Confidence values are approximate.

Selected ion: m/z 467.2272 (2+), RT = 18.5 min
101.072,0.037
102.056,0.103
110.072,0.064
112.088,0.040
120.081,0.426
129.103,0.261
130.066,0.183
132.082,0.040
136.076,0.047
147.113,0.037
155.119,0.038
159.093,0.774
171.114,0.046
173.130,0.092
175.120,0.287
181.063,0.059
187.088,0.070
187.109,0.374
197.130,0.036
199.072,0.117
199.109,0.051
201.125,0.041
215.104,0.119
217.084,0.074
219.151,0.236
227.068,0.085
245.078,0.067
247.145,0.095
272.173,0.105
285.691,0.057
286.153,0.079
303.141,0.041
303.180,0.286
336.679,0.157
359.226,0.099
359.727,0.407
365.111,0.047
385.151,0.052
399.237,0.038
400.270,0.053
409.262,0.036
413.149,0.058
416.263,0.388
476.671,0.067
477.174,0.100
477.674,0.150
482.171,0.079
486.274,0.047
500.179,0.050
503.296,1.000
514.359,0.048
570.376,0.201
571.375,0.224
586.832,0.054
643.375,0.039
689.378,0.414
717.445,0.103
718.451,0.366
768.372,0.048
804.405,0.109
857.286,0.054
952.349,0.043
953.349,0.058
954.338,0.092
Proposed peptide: EDWSLQR
Confidence: almost certain, 99%
PTMs: none
Molecular formula: C40H60N12O14
Mass error: +5.0 ppm
Explained intensity: 46%
Bond coverage: 6 of 6
Protein: UPF0229 protein ABC1477 (DEACI_1901, A0A8S0XWT2)
Organism: Acididesulfobacillus acetoxydans
Residues the ladder does not order: none
Peaks accounted for:
101.072: imm(Q)
102.056: a1+
112.088: imm(R-NH3)
159.093: imm(W)
173.130: internal SL-CO
175.120: y1+
201.125: internal SL
217.084: a2+
227.068: b2-H2O+
245.078: b2+
286.153: y2-NH3+
303.180: y2+
336.679: y5-NH3++
399.237: y3-NH3+
413.149: b3-H2O+
416.263: y3+
486.274: y4-NH3+
500.179: b4-H2O+
503.296: y4+
689.378: y5+
804.405: y6+

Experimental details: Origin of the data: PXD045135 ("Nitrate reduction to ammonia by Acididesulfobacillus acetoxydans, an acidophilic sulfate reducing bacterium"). Sample from Acididesulfobacillus acetoxydans. Peptides were produced with trypsin as the protease. Instrument: Orbitrap Exploris 480; fragmentation: HCD.